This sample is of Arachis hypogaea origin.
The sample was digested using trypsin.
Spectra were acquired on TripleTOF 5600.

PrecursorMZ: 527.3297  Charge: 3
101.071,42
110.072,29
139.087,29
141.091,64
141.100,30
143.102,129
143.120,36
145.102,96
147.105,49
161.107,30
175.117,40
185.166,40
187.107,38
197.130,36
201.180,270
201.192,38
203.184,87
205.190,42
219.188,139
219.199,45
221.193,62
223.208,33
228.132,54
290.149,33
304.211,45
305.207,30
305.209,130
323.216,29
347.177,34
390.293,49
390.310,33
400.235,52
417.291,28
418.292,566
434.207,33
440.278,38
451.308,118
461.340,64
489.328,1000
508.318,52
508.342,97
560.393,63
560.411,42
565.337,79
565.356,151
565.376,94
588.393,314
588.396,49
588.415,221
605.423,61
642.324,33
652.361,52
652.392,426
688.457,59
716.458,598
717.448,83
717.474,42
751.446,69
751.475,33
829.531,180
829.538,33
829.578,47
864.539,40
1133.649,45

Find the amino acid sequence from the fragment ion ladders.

In neutral form, the 3+ precursor at m/z 527.3297 has a mass of 1578.967 Da.

The y ladder begins at 19.018 (water plus a proton) and is read from the C-terminus:
y1 451.308: +432.290 = K(+304.21)
y2 508.342: +57.034 = G
y3 565.356: +57.014 = G
y4 652.392: +87.036 = S
y5 751.475: +99.083 = V
Subtract the last y ion from the whole peptide (MH+): 828.50 = a stretch of undetermined residues

b ladder, starting at 1.007 for a proton, read from the N-terminus:
b1 418.292: +417.285 = L/I with the terminal +304.21
b2 489.328: +71.036 = A
b3 588.396: +99.068 = V
b4 716.458: +128.062 = Q
b5 829.538: +113.080 = L/I

Match: [iTRAQ8plex]-LAVQLVSGGK[iTRAQ8plex], calculated mass 1578.992 Da. Note that the steps do not separate L from I.

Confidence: very strong, 99%
Assigned peaks: imm(Q) at 101.071 | int. VS at 187.107 | int. VQ at 228.132 | cleaved tag at 305.209 | a1 at 390.310 | b1 at 418.292 | int. VQLV at 440.278 | y1 at 451.308 | a2 at 461.340 | b2 at 489.328 | y2 at 508.342 | a3 at 560.411 | y3 at 565.356 | b3 at 588.396 | y4 at 652.392 | a4 at 688.457 | b4 at 716.458 | y5 at 751.475 | b5 at 829.538 | y6 at 864.539